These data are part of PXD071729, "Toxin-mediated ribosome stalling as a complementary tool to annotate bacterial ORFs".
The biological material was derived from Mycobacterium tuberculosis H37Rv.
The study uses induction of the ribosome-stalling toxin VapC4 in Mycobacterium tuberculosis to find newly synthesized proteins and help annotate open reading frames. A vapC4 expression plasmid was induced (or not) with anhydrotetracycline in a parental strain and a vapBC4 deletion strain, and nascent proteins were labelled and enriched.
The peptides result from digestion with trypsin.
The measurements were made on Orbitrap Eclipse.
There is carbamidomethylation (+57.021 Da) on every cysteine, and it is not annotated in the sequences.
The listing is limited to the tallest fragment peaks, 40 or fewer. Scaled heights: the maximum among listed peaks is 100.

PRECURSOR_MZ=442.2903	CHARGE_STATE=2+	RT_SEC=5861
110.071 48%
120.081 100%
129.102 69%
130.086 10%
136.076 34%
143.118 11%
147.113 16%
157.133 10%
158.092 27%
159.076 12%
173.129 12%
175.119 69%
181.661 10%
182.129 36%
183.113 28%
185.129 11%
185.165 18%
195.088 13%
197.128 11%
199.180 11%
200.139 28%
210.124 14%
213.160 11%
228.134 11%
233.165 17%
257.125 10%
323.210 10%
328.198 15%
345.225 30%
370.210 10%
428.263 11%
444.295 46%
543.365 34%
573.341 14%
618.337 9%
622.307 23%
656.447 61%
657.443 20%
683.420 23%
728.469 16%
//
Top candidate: QVLVVIGR (0.99)
Mods: none; Mass error: +1.1 ppm; Explained intensity: 36%; Backbone bonds with an ion: 5 of 7; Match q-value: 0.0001; Source protein: Large ribosomal subunit protein uL4 (rplD, P9WH85); Location: 159-166; Precursor neutral mass: 882.566 Da; Order taken from the database: Q1-V2, I6-G7
Peaks accounted for: y1 (175.119), y3 (345.225), y4 (444.295), y5 (543.365), y6 (656.447), b2 (228.134), y1-NH3 (158.092), y3-NH3 (328.198), b2-H2O (210.124), b3-H2O (323.210), a2 (200.139)